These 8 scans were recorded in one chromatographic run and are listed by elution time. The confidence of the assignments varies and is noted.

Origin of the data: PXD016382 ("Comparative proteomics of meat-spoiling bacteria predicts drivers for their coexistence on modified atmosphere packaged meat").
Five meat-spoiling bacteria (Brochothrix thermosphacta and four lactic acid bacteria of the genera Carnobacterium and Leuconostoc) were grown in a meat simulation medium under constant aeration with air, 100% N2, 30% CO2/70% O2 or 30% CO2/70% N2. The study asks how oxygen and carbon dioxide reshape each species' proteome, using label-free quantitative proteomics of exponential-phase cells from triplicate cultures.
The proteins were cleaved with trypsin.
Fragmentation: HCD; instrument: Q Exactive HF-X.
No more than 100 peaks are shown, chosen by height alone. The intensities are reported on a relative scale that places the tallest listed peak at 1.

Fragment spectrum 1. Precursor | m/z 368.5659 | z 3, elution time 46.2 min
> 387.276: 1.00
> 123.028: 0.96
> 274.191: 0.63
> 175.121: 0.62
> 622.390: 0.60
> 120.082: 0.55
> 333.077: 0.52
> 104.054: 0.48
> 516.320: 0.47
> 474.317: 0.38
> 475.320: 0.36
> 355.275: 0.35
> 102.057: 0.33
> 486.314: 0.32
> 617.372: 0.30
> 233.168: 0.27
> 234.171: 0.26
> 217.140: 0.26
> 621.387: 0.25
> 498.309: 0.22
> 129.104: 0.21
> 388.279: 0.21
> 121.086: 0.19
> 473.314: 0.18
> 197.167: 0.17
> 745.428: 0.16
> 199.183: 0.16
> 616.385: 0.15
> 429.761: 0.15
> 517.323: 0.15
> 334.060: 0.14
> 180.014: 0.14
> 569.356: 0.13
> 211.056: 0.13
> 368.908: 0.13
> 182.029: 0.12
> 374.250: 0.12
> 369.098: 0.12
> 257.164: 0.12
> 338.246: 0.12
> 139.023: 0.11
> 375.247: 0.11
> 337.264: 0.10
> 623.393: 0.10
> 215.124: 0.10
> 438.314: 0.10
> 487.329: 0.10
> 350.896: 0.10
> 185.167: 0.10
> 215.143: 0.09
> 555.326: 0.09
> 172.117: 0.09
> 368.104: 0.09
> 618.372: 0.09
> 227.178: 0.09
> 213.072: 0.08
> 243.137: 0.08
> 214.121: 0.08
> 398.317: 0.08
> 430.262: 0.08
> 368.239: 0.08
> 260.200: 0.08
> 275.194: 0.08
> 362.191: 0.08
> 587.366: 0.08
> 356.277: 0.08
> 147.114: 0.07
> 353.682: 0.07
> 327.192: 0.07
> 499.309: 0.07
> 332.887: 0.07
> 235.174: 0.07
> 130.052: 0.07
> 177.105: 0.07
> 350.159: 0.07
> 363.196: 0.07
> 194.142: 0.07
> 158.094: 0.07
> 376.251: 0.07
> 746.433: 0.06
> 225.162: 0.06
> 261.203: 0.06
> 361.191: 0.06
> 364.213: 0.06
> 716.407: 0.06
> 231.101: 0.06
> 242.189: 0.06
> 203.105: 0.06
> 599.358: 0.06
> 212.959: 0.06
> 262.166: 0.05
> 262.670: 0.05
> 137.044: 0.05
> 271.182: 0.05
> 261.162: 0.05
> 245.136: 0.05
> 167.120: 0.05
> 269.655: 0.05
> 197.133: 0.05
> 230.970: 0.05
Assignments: [(102.057, "imm. E"), (104.054, "imm. M"), (158.094, "y1-NH3"), (175.121, "y1"), (194.142, "y3^2+"), (225.162, "b2-NH3"), (242.189, "b2"), (257.164, "y2-NH3"), (274.191, "y2"), (275.194, "y2 13C"), (337.264, "b3-H2O"), (338.246, "b3-NH3"), (355.275, "b3"), (356.277, "b3 13C"), (387.276, "y3"), (388.279, "y3 13C"), (486.314, "b4"), (498.309, "y4-H2O"), (499.309, "y4-H2O 13C"), (516.320, "y4"), (517.323, "y4 13C"), (569.356, "b5-H2O"), (587.366, "b5"), (599.358, "y5-H2O"), (617.372, "y5"), (618.372, "y5 13C"), (716.407, "b6")]
Peptide call: KLLMTELVR isolated at M+1
Confidence: secure
Runners-up: none
Backbone bonds with an ion: 7 of 8

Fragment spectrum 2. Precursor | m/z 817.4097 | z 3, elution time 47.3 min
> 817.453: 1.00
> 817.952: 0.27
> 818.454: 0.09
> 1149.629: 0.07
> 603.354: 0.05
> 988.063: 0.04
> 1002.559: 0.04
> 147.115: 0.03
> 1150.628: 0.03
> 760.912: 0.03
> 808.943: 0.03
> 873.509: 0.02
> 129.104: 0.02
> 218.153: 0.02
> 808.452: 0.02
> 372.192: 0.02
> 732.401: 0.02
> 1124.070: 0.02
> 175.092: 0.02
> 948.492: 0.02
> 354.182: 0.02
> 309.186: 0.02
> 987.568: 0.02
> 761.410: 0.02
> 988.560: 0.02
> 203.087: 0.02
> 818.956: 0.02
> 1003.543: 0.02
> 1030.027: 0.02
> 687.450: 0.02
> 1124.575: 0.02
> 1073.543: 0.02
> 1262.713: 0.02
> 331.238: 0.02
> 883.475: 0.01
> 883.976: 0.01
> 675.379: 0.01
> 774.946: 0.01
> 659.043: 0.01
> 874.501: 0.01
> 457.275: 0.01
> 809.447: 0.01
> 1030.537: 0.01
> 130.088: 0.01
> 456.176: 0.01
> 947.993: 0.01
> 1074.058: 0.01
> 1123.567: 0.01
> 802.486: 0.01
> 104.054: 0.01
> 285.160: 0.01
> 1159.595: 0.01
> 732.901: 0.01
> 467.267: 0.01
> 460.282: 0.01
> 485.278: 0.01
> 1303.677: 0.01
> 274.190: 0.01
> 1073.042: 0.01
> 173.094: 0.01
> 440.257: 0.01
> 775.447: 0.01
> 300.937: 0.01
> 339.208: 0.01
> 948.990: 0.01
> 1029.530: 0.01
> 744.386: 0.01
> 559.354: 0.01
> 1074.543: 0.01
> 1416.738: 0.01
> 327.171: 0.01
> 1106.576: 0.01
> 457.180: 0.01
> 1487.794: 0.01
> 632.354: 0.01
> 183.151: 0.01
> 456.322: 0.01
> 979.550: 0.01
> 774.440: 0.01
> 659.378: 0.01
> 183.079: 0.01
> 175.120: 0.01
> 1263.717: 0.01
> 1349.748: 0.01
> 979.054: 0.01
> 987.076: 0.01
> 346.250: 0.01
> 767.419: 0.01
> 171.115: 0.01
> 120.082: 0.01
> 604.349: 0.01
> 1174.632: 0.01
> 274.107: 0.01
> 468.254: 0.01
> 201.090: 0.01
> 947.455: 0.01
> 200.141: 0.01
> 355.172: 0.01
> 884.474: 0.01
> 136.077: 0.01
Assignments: [(104.054, "imm. M"), (129.104, "y1-H2O"), (130.088, "y1-NH3"), (136.077, "imm. Y"), (147.115, "y1"), (175.092, "a2"), (203.087, "b2"), (346.250, "y3"), (767.419, "y13^2+"), (808.943, "y14-H2O^2+"), (809.447, "y14-H2O^2+ 13C"), (883.475, "y15^2+"), (883.976, "y15^2+ 13C"), (884.474, "y15^2+ 13C2"), (947.993, "y16^2+"), (948.492, "y16^2+ 13C"), (948.990, "y16^2+ 13C2"), (1029.530, "y17^2+"), (1030.027, "y17^2+ 13C"), (1030.537, "y17^2+ 13C2"), (1073.042, "y18^2+"), (1073.543, "y18^2+ 13C"), (1123.567, "y19^2+"), (1124.070, "y19^2+ 13C"), (1124.575, "y19^2+ 13C2")]
Peptide call: MATSYEMTYIVRPDLESDAKK isolated at M+2
Confidence: probable
Runners-up: none
Backbone bonds with an ion: 8 of 20

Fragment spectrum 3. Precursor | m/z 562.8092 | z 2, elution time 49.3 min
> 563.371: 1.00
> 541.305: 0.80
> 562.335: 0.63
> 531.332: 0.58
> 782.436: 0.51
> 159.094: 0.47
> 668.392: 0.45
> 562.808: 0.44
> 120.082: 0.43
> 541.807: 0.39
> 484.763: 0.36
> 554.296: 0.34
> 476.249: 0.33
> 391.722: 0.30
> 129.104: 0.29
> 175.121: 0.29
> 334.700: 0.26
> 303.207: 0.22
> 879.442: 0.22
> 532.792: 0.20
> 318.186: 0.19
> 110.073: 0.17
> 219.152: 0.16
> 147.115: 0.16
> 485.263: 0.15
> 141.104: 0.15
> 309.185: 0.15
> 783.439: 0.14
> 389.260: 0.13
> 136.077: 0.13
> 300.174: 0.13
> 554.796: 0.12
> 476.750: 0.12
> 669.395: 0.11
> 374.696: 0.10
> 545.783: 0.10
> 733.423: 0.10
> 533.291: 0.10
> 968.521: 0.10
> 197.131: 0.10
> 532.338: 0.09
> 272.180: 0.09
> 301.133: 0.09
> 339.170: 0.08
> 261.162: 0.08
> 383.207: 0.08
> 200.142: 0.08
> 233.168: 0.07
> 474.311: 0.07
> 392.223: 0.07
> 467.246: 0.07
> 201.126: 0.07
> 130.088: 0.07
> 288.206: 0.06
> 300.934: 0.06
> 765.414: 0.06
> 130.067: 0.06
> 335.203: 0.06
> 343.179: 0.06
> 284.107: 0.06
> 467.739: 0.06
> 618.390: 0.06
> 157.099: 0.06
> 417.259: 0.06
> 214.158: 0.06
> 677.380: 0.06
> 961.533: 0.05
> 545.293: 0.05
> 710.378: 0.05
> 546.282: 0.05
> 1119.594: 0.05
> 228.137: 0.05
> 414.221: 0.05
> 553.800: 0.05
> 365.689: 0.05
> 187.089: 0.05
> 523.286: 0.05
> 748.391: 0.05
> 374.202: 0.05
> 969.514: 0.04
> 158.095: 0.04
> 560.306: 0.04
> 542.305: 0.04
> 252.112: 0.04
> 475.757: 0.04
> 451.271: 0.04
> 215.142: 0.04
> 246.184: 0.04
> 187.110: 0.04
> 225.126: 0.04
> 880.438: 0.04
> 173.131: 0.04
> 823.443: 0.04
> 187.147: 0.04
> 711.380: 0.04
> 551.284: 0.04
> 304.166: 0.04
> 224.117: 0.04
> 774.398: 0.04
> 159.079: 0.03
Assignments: [(110.073, "imm. H"), (129.104, "a1"), (157.099, "b1"), (158.095, "y1-NH3"), (159.094, "imm. W"), (175.121, "y1"), (187.110, "internal SV"), (224.117, "internal NH-CO"), (252.112, "internal NH"), (288.206, "y2"), (301.133, "internal WN"), (334.700, "y6^2+"), (335.203, "y6^2+ 13C"), (343.179, "b2"), (383.207, "y7-NH3^2+"), (391.722, "y7^2+"), (392.223, "y7^2+ 13C"), (474.311, "y4"), (475.757, "y8-H2O^2+"), (476.249, "y8-NH3^2+"), (476.750, "y8-NH3^2+ 13C"), (484.763, "y8^2+"), (485.263, "y8^2+ 13C"), (531.332, "y5"), (532.338, "y5 13C"), (553.800, "p-H2O^2+"), (554.296, "p-NH3^2+"), (554.796, "p-NH3^2+ 13C"), (562.808, "p^2+"), (668.392, "y6"), (669.395, "y6 13C"), (765.414, "y7-NH3"), (782.436, "y7"), (783.439, "y7 13C"), (968.521, "y8")]
Peptide call: (+43.01)-LWNHGSVIR
Confidence: probable
Runners-up: none
Backbone bonds with an ion: 7 of 8

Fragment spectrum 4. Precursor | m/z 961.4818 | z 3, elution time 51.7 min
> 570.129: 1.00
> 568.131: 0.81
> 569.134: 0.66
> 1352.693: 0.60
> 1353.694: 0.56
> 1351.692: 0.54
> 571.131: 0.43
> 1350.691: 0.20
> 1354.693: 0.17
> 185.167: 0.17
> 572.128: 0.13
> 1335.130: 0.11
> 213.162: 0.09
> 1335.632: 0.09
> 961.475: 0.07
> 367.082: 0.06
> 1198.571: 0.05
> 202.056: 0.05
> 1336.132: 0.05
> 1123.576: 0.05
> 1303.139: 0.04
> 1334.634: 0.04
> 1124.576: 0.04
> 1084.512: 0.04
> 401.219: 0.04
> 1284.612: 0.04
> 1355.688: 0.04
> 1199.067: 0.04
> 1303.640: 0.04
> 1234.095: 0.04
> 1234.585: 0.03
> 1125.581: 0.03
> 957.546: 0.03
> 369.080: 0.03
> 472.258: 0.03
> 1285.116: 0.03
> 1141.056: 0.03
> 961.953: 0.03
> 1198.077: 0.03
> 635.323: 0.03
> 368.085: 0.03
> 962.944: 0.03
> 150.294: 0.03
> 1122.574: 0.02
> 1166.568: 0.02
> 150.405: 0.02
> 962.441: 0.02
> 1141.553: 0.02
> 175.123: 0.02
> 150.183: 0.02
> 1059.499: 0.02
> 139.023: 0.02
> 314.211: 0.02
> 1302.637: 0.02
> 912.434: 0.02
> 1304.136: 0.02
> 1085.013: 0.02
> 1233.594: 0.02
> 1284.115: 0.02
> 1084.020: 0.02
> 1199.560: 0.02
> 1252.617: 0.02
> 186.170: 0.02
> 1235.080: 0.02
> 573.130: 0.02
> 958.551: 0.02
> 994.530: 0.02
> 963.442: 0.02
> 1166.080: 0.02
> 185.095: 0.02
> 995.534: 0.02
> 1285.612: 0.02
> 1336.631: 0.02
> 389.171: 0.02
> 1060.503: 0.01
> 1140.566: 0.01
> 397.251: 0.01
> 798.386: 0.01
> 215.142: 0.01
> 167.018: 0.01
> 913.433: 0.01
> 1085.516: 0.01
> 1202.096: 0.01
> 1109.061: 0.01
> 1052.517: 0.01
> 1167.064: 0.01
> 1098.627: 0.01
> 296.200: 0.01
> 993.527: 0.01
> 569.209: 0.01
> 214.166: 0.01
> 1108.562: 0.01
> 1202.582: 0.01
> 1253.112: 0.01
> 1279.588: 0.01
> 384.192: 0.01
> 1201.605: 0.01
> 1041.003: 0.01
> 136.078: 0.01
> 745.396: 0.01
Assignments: [(136.078, "imm. Y"), (175.123, "y1"), (185.167, "a2"), (186.170, "a2 13C"), (213.162, "b2"), (214.166, "b2 13C"), (296.200, "b3-H2O"), (314.211, "b3"), (384.192, "y3-NH3"), (397.251, "b4-H2O"), (401.219, "y3"), (472.258, "y4"), (635.323, "y5"), (798.386, "y6"), (912.434, "y7"), (913.433, "y7 13C"), (957.546, "b9"), (958.551, "b9 13C"), (1059.499, "y8"), (1060.503, "y8 13C"), (1084.020, "y18^2+"), (1084.512, "y18^2+ 13C"), (1085.013, "y18^2+ 13C2"), (1085.516, "y18^2+ 13C3"), (1108.562, "y19-CH4SO^2+"), (1109.061, "y19-CH4SO^2+ 13C"), (1140.566, "y19^2+"), (1198.077, "y20^2+"), (1198.571, "y20^2+ 13C"), (1199.067, "y20^2+ 13C2"), (1199.560, "y20^2+ 13C3"), (1233.594, "y21^2+"), (1234.095, "y21^2+ 13C"), (1279.588, "y10"), (1284.115, "y22^2+"), (1284.612, "y22^2+ 13C"), (1285.116, "y22^2+ 13C2"), (1285.612, "y22^2+ 13C3"), (1302.637, "y23-CH4SO^2+"), (1303.139, "y23-CH4SO^2+ 13C"), (1303.640, "y23-CH4SO^2+ 13C2"), (1304.136, "y23-CH4SO^2+ 13C3"), (1334.634, "y23^2+"), (1335.130, "y23^2+ 13C"), (1335.632, "y23^2+ 13C2"), (1336.132, "y23^2+ 13C3")]
Peptide call: VITTADISRPGLEM(+15.99)TGYFNYYAPER isolated at M+2
Confidence: favoured
Runners-up: VITTADISRP(+15.99)GLEMTGYFNYYAPER isolated at M+2, outside chance
The peaks do not settle the modification site.

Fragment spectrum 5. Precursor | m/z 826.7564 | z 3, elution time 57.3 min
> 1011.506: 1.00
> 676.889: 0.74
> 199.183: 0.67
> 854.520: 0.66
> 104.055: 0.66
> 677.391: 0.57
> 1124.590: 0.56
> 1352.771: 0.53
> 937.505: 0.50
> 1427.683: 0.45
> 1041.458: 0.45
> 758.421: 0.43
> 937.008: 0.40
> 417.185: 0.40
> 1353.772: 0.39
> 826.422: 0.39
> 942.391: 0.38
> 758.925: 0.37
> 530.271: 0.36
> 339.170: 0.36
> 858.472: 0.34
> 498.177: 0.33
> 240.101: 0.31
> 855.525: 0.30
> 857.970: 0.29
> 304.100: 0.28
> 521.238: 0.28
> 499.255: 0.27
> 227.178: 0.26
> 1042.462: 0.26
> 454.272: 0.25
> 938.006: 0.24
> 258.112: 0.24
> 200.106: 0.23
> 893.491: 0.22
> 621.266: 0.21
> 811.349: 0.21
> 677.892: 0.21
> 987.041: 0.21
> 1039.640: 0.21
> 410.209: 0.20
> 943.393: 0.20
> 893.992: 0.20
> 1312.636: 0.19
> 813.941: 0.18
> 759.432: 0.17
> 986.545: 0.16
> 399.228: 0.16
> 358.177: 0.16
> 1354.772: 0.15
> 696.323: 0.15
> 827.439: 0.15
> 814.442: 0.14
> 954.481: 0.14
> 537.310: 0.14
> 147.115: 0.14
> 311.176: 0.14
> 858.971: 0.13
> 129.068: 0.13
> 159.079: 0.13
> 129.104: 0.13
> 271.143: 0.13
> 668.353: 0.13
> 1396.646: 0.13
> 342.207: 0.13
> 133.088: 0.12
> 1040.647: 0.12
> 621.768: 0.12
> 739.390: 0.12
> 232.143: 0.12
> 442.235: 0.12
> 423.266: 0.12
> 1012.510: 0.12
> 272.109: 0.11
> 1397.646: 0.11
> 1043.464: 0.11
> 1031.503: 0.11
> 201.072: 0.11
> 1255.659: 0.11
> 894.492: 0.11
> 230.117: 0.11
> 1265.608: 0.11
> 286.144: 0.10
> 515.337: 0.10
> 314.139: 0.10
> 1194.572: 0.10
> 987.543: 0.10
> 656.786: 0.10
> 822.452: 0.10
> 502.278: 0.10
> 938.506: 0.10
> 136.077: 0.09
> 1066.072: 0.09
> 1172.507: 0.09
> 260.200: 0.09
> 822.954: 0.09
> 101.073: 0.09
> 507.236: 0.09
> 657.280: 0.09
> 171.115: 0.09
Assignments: [(101.073, "imm. Q"), (104.055, "imm. M"), (129.104, "y1-H2O"), (136.077, "imm. Y"), (147.115, "y1"), (230.117, "a2"), (240.101, "b2-H2O"), (258.112, "b2"), (339.170, "b3-H2O"), (410.209, "b4-H2O"), (423.266, "y3"), (826.422, "p^3+"), (1031.503, "y9"), (1194.572, "y10"), (1265.608, "y11"), (1396.646, "y12"), (1397.646, "y12 13C")]
Peptide call: EQVAVDLNVIMAYGNNAHDIYK isolated at M+1
Confidence: favoured
Runners-up: EQVAVDLN(+0.98)VIMAYGNNAHDIYK, outside chance
Either deamidation, or the instrument picked a heavier isotope.

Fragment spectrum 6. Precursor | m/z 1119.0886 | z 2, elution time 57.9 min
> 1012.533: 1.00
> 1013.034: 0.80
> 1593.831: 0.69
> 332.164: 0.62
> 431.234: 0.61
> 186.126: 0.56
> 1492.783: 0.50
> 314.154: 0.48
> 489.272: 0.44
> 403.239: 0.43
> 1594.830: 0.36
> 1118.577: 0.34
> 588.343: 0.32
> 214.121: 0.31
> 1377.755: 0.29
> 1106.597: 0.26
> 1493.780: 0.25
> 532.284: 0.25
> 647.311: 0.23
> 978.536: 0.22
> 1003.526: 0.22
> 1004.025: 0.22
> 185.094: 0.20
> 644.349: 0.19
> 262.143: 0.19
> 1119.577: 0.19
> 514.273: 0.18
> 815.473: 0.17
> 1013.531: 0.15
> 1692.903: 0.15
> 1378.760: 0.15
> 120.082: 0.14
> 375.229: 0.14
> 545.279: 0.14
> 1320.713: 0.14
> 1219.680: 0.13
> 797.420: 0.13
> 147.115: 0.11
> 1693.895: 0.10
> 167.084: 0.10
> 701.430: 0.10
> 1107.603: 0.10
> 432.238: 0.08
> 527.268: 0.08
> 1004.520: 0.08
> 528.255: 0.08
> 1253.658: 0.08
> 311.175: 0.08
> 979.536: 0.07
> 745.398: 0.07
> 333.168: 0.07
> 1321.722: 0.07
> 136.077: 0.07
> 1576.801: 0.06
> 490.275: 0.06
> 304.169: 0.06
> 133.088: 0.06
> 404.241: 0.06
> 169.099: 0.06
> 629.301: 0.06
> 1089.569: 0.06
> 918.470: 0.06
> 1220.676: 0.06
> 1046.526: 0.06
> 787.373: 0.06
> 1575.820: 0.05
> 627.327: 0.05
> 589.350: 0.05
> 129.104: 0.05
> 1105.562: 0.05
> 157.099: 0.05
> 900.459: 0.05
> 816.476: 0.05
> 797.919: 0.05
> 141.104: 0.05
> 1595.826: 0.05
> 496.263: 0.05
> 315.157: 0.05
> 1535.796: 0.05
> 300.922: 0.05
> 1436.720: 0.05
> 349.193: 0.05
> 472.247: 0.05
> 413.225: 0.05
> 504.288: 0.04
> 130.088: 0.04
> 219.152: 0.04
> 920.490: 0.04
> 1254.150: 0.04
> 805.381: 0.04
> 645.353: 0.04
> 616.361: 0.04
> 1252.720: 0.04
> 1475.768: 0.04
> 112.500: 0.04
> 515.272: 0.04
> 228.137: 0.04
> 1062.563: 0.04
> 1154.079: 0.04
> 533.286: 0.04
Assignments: [(120.082, "imm. F"), (129.104, "y1-H2O"), (130.088, "y1-NH3"), (136.077, "imm. Y"), (147.115, "y1"), (157.099, "internal PS-CO"), (167.084, "internal PS-H2O"), (185.094, "internal PS"), (186.126, "a2"), (214.121, "b2"), (228.137, "internal NI"), (262.143, "y2"), (311.175, "b3"), (314.154, "internal PSF-H2O"), (315.157, "internal PSF-H2O 13C"), (332.164, "internal PSF"), (333.168, "internal PSF 13C"), (375.229, "y3"), (431.234, "internal VPSF"), (432.238, "internal VPSF 13C"), (472.247, "y4-NH3"), (489.272, "y4"), (490.275, "internal YNIV"), (527.268, "b5-H2O"), (528.255, "b5-NH3"), (532.284, "internal PSFVT"), (533.286, "internal PSFVT 13C"), (545.279, "b5"), (588.343, "y5"), (589.350, "y5 13C"), (627.327, "b6-NH3"), (644.349, "b6"), (645.353, "b6 13C"), (647.311, "internal PSFVTN(+0.98)"), (701.430, "y6"), (745.398, "b7"), (797.420, "y14^2+"), (797.919, "y14^2+ 13C"), (815.473, "y7"), (816.476, "y7 13C"), (920.490, "y16^2+"), (978.536, "y8"), (979.536, "y8 13C"), (1003.526, "y18-H2O^2+"), (1004.025, "y18-H2O^2+ 13C"), (1004.520, "y18-H2O^2+ 13C2"), (1012.533, "y18^2+"), (1013.034, "y18^2+ 13C"), (1013.531, "y18^2+ 13C2"), (1089.569, "y9-NH3"), (1106.597, "y9"), (1107.603, "y9 13C"), (1219.680, "y10"), (1220.676, "y10 13C"), (1377.755, "y12"), (1378.760, "y12 13C"), (1475.768, "y13-NH3"), (1492.783, "y13"), (1493.780, "y13 13C"), (1575.820, "y14-H2O"), (1576.801, "y14-NH3"), (1593.831, "y14"), (1594.830, "y14 13C"), (1595.826, "y14 13C2"), (1692.903, "y15"), (1693.895, "y15 13C")]
Peptide call: NVPSFVTN(+0.98)GTIQYNIVNLDK
Confidence: secure
Runners-up: none
Backbone bonds with an ion: 17 of 19

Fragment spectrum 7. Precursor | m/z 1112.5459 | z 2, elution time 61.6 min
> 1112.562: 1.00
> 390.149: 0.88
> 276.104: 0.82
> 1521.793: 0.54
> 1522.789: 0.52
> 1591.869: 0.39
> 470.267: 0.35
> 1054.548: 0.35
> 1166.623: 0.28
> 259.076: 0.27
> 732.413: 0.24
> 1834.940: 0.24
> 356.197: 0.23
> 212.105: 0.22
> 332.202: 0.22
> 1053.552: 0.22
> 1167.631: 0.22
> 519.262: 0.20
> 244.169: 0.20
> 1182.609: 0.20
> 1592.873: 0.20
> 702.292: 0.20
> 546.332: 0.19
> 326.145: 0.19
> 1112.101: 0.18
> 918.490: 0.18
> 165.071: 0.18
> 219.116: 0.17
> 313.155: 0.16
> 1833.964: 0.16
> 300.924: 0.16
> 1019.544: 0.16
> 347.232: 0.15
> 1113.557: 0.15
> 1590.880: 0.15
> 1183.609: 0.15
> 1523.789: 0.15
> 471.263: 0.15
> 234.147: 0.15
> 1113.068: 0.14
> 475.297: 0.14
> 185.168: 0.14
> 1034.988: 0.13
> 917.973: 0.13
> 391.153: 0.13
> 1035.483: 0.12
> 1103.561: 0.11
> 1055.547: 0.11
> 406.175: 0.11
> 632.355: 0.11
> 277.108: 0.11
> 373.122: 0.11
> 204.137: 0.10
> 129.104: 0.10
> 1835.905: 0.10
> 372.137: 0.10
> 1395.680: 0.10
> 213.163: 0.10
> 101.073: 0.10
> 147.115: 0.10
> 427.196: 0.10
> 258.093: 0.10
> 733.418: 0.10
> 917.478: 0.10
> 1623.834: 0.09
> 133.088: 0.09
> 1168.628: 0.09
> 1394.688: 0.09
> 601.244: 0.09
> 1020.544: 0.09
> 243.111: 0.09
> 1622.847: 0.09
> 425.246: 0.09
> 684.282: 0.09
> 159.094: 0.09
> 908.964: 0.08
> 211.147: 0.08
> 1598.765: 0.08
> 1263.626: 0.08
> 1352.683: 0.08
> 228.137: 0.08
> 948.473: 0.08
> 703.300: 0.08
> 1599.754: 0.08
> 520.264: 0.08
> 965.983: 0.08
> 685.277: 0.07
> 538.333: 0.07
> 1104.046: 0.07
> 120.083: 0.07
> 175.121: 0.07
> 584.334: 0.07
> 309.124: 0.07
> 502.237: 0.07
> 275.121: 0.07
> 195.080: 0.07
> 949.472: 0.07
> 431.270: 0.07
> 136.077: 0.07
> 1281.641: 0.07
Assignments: [(101.073, "imm. Q"), (129.104, "y1-H2O"), (136.077, "imm. Y"), (147.115, "y1"), (159.094, "imm. W"), (212.105, "b2-CH4SO"), (234.147, "y2"), (258.093, "b2-H2O"), (259.076, "b2-NH3"), (276.104, "b2"), (277.108, "b2 13C"), (313.155, "internal PNT"), (347.232, "y3"), (372.137, "b3-H2O"), (373.122, "b3-NH3"), (390.149, "b3"), (391.153, "b3 13C"), (427.196, "internal NPNT"), (475.297, "y4"), (546.332, "y5"), (601.244, "b5"), (684.282, "b6-H2O"), (702.292, "b6"), (703.300, "b6 13C"), (732.413, "y6"), (733.418, "y6 13C"), (908.964, "y15-NH3^2+"), (917.478, "y15^2+"), (917.973, "y15^2+ 13C"), (918.490, "y7"), (965.983, "y16-NH3^2+"), (1019.544, "y8"), (1020.544, "y8 13C"), (1182.609, "y9"), (1183.609, "y9 13C"), (1521.793, "y12"), (1522.789, "y12 13C"), (1523.789, "y12 13C2"), (1622.847, "y13"), (1833.964, "y15")]
Peptide call: M(+15.99)QNPNTPEIYTWWAQISK isolated at M+1
Confidence: secure
Runners-up: none
Backbone bonds with an ion: 13 of 17

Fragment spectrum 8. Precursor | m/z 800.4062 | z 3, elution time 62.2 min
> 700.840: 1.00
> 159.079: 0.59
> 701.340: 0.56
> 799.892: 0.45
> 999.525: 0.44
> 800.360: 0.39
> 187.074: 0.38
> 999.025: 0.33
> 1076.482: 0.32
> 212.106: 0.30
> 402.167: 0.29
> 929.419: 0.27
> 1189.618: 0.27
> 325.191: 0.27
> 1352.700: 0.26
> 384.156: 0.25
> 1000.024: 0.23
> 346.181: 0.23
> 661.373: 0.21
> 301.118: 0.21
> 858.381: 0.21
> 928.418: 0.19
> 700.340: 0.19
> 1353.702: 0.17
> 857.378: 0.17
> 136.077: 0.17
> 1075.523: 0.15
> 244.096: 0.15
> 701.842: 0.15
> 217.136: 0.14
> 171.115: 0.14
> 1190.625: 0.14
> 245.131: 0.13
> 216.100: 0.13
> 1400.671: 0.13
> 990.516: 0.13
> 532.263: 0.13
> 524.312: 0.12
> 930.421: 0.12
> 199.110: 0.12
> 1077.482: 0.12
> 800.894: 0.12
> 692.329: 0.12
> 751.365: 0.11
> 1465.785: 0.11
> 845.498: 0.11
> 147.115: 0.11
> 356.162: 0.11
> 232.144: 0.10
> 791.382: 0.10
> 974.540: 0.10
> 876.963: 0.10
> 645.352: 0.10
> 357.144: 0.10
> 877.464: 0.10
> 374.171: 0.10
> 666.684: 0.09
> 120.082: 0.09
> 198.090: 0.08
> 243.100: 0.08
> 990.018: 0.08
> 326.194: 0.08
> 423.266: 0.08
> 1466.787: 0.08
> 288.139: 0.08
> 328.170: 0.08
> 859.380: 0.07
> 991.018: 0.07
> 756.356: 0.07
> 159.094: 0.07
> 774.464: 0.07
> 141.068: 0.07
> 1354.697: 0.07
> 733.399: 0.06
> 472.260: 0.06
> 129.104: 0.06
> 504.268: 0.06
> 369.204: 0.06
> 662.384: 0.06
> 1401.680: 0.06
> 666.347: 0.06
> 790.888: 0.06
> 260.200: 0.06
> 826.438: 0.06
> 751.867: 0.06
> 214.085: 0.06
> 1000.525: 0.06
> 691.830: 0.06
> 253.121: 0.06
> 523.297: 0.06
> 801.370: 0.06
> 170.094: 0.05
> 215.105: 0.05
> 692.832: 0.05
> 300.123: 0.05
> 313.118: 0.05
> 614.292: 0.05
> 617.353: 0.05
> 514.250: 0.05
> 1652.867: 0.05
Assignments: [(120.082, "imm. F"), (129.104, "y1-H2O"), (136.077, "imm. Y"), (147.115, "y1"), (159.079, "a2"), (159.094, "imm. W"), (171.115, "internal TP-CO"), (187.074, "b2"), (199.110, "internal TP"), (216.100, "a3"), (217.136, "internal PF-CO"), (244.096, "b3"), (245.131, "internal PF"), (260.200, "y2"), (288.139, "internal TW"), (301.118, "b4"), (328.170, "internal TPF-H2O"), (346.181, "internal TPF"), (374.171, "a5"), (384.156, "b5-H2O"), (402.167, "b5"), (423.266, "y3"), (524.312, "y4"), (532.263, "internal PFTW"), (661.373, "y5"), (733.399, "y12^2+"), (774.464, "y6"), (826.438, "y13^2+"), (845.498, "y7"), (876.963, "y14^2+"), (877.464, "y14^2+ 13C"), (974.540, "y8"), (990.018, "y16-H2O^2+"), (990.516, "y16-NH3^2+"), (991.018, "y16-NH3^2+ 13C"), (999.025, "y16^2+"), (999.525, "y16^2+ 13C"), (1000.024, "y16^2+ 13C2"), (1000.525, "y16^2+ 13C3"), (1352.700, "y11"), (1353.702, "y11 13C"), (1354.697, "y11 13C2"), (1465.785, "y12"), (1466.787, "y12 13C")]
Peptide call: DAGGTPFTWLYNTEAIHTYLK isolated at M+1
Confidence: secure
Runners-up: none
Backbone bonds with an ion: 16 of 20